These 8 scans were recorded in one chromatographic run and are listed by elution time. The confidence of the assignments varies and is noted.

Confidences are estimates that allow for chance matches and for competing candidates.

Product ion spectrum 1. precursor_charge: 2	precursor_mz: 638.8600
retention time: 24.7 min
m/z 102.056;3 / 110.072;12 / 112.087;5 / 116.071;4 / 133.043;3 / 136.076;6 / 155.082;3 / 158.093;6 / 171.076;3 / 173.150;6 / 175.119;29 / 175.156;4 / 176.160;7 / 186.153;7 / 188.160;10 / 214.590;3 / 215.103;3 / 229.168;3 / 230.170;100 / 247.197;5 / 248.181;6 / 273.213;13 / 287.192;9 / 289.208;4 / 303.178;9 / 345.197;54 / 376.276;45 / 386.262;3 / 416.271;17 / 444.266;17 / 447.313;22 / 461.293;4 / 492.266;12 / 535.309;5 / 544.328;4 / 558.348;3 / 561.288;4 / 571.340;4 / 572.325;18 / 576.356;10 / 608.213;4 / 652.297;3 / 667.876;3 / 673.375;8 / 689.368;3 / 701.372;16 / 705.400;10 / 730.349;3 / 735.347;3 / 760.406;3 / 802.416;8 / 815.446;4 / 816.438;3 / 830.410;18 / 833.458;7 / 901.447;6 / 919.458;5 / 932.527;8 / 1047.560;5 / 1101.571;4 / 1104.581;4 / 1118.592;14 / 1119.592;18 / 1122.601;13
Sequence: (+229.16)-SPGTEEAK(+229.16) (40%)
Precursor neutral mass: 1275.705 Da
Interpreted peaks: y1 = 376.276; y2 = 447.313; y3 = 576.356; y4 = 705.400; b4 = 572.325; b5 = 701.372; b6 = 830.410; b7 = 901.447; y3-H2O = 558.348; a1 = 289.208; a2 = 386.262; a4 = 544.328; a5 = 673.375; a6 = 802.416; immonium E = 102.056; tag ion = 230.170

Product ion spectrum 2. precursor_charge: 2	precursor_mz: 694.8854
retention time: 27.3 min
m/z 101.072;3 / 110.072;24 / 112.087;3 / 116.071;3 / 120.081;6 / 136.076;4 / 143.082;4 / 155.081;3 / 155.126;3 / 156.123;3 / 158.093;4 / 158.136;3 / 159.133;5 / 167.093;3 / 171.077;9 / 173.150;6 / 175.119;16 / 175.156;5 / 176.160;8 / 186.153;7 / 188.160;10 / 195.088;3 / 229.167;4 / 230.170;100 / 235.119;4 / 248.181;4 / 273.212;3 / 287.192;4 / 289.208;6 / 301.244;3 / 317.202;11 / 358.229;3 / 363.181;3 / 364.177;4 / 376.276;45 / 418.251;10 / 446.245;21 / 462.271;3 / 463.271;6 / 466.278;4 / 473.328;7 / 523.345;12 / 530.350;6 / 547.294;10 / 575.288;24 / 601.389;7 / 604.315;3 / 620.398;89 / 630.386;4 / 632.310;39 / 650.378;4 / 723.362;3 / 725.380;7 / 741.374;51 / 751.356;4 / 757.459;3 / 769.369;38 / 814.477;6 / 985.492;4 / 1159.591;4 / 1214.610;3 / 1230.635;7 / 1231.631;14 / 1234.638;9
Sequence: (+229.16)-SEEGHPFK(+229.16) (95%)
Modified residues: a TMT 6/10/11-plex tag on the N-terminus and a TMT 6/10/11-plex tag on K8 | Calculated monoisotopic mass: 1387.7502 Da | Precursor error: +4.4 ppm | Source protein: Reticulon-3 (Rtn3, Q9ES97) | Organism: Mus musculus | Precursor neutral mass: 1387.756 Da
Interpreted peaks: y1 = 376.276; y2 = 523.345; y3 = 620.398; y4 = 757.459; y5 = 814.477; b1 = 317.202; b2 = 446.245; b3 = 575.288; b4 = 632.310; b5 = 769.369; b5-H2O = 751.356; a1 = 289.208; a2 = 418.251; a3 = 547.294; a4 = 604.315; a5 = 741.374; internal GH-CO = 167.093; internal GH = 195.088; internal HP = 235.119; immonium H = 110.072; immonium F = 120.081; tag ion = 230.170

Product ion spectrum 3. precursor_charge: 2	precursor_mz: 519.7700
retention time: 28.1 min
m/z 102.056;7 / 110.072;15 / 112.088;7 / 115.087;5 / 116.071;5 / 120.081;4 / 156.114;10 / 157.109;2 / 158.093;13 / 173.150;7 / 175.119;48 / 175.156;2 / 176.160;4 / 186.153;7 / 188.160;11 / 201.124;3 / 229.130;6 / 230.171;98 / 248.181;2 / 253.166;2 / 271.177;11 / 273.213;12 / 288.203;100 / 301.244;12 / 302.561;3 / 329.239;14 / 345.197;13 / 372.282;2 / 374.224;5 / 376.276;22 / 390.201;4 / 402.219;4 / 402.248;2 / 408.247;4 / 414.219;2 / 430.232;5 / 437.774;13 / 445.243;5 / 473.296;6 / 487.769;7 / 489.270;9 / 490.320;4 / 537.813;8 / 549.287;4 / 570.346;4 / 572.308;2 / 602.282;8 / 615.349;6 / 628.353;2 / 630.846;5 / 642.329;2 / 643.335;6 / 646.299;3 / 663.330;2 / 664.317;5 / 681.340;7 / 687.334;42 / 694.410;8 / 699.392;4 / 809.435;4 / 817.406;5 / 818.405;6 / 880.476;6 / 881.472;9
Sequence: (+229.16)-DGSMMLR (30%)
Precursor neutral mass: 1037.525 Da
Interpreted peaks: y1 = 175.119; y2 = 288.203; b1 = 345.197; b2 = 402.219; y1-H2O = 157.109; y1-NH3 = 158.093; y2-NH3 = 271.177; b4-H2O = 602.282; a2 = 374.224; immonium R-NH3 = 112.088; tag ion = 230.171

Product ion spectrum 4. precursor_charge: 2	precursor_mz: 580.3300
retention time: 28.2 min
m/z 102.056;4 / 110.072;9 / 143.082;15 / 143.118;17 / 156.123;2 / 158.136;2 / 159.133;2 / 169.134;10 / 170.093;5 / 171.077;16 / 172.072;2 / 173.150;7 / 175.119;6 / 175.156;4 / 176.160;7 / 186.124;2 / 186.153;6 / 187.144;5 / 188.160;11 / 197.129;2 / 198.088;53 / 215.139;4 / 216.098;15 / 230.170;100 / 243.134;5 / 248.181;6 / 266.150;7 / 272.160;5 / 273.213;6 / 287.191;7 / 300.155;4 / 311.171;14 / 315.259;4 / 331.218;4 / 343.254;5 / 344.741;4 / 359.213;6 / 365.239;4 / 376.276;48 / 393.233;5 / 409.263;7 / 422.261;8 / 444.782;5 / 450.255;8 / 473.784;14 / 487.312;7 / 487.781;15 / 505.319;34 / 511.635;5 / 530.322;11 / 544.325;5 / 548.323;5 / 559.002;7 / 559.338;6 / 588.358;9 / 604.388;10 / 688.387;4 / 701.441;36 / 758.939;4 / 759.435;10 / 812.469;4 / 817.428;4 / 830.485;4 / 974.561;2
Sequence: not identified
Precursor neutral mass: 1158.645 Da

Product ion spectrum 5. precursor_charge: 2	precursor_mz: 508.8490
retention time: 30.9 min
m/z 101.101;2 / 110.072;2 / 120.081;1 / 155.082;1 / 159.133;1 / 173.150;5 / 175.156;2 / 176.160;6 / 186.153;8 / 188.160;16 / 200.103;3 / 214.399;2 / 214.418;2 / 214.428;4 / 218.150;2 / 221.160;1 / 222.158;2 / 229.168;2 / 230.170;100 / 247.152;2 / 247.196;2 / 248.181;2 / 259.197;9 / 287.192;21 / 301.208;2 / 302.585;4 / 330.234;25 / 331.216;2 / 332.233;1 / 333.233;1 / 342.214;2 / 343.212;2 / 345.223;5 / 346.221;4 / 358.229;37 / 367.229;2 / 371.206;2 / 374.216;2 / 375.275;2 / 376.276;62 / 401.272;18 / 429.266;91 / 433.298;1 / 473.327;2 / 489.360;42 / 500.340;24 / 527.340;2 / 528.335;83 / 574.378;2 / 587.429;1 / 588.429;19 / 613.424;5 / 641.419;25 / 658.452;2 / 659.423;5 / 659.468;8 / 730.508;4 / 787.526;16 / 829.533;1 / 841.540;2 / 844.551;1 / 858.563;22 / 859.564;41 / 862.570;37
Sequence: no reliable match
Precursor neutral mass: 1015.683 Da

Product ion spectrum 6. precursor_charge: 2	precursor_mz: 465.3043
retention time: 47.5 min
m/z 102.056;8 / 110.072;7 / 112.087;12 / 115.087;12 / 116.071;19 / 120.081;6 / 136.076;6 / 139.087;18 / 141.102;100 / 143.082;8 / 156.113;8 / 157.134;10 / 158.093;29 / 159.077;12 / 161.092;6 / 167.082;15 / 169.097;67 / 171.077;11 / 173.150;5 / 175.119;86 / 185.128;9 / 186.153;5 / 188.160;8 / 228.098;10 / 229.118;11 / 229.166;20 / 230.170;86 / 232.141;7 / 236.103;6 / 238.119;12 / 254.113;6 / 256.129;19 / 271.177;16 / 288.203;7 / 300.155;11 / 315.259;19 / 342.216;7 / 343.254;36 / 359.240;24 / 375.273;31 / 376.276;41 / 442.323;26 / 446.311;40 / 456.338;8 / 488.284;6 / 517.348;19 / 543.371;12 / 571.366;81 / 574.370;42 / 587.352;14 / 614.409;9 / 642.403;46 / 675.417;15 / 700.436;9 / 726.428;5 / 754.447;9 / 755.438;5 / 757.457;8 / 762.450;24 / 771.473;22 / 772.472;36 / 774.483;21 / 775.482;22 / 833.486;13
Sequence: no reliable match
Precursor neutral mass: 928.594 Da

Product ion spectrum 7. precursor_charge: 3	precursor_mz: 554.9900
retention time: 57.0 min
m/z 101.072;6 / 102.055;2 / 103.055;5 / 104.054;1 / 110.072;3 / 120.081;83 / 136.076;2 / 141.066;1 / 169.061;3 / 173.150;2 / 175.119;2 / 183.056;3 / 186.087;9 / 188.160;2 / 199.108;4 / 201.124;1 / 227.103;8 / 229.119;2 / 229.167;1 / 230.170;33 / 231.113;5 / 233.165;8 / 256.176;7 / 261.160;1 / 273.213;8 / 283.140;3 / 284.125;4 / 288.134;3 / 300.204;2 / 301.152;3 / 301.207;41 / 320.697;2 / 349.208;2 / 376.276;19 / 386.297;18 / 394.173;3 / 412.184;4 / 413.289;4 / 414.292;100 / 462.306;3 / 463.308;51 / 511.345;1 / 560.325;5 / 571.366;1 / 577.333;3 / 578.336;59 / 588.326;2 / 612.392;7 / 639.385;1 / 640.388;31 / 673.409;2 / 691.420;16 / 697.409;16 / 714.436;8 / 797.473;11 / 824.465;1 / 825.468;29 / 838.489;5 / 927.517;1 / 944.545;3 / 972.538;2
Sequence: (+229.16)-ALPEGLYAQDK(+229.16) (75%)
Precursor neutral mass: 1661.948 Da
Interpreted peaks: y1 = 376.276; b1 = 301.207; b2 = 414.292; b3 = 511.345; b4 = 640.388; b5 = 697.409; a1 = 273.213; a2 = 386.297; a4 = 612.392; internal PEG = 284.125; immonium Q = 101.072; immonium E = 102.055; immonium Y = 136.076; tag ion = 230.170

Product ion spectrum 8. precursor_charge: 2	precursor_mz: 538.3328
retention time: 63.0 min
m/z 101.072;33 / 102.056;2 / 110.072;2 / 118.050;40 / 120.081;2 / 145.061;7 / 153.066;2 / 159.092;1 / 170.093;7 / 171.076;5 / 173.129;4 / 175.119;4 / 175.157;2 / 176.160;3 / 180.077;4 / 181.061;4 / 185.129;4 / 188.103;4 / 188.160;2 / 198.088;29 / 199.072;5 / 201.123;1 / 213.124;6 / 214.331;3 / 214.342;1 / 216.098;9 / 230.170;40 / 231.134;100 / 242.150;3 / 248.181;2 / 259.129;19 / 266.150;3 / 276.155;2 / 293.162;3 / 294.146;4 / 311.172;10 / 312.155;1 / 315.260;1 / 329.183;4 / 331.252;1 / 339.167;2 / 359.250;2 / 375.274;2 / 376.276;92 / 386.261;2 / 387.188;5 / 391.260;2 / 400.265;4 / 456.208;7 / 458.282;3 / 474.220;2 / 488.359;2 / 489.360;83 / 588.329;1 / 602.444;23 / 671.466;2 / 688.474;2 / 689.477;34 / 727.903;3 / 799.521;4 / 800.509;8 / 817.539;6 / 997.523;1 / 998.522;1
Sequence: none found
Precursor neutral mass: 1074.651 Da

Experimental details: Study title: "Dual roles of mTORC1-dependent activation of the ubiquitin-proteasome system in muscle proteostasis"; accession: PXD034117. Sample source (organism): Mus musculus. Sample details: material: skeletal muscle. Enzyme: trypsin. Spectra were acquired on Q Exactive HF.